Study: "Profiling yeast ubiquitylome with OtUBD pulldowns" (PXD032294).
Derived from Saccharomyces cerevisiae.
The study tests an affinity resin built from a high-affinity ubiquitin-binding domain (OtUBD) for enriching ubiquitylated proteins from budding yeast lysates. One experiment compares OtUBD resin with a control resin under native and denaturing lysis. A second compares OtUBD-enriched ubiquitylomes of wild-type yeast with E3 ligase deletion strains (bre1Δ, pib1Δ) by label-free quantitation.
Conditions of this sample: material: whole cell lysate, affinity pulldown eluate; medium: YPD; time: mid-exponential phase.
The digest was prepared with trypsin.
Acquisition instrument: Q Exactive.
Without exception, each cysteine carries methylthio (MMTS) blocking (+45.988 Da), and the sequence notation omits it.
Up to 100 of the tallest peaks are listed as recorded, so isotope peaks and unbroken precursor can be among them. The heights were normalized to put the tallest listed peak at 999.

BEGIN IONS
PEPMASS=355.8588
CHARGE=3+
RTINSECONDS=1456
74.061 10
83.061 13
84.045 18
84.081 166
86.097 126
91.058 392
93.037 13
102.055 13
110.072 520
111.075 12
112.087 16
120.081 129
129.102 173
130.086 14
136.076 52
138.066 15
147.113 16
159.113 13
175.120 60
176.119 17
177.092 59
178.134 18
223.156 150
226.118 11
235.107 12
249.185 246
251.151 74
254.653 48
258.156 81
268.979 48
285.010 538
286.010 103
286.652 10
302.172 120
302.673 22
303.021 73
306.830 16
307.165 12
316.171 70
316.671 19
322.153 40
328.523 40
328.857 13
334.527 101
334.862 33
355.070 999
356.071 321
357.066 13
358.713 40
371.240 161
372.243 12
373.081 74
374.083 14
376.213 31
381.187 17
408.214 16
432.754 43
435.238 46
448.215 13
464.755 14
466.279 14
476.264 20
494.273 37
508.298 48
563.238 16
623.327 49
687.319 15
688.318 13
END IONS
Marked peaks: 175.120 (y1 +R), 322.153 (y2 +M(ox)), 435.238 (y3 +L), 286.652 (y4(2+) +H), 687.319 (y5 +D), 408.214 (y6(2+) +K), 464.755 (y7(2+) +I), 251.151 (b2 +HI), 494.273 (b4 +KD), 316.171 (b5(2+) +H), 258.156 (y2-CH4SO), 371.240 (y3-CH4SO), 508.298 (y4-CH4SO), 254.653 (y4-CH4SO(2+)), 623.327 (y5-CH4SO), 376.213 (y6-CH4SO(2+)), 432.754 (y7-CH4SO(2+)), 476.264 (b4-H2O), 223.156 (a2), 466.279 (a4), 334.527 (precursor-CH4SO(3+)), 381.187 (KDH internal), 84.081 (imm. K-NH3), 86.097 (imm. L/I), 110.072 (imm. H), 112.087 (imm. R-NH3), 111.075 (imm. H M+1), 316.671 (b5(2+) M+1), 334.862 (precursor-CH4SO(3+) M+1), 372.243 (y3-CH4SO M+1), 688.318 (y5 M+1)
Best match: HIKDHLM(ox)R
Est. probability: 0.99
Modifications: oxidation on M7; Elemental formula: C45H76N16O12S; Precursor error: -0.3 ppm; Intensity explained: 36%; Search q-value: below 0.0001; Organism: Saccharomyces cerevisiae; Neutral mass: 1064.555 Da; Stretches of unproven order: none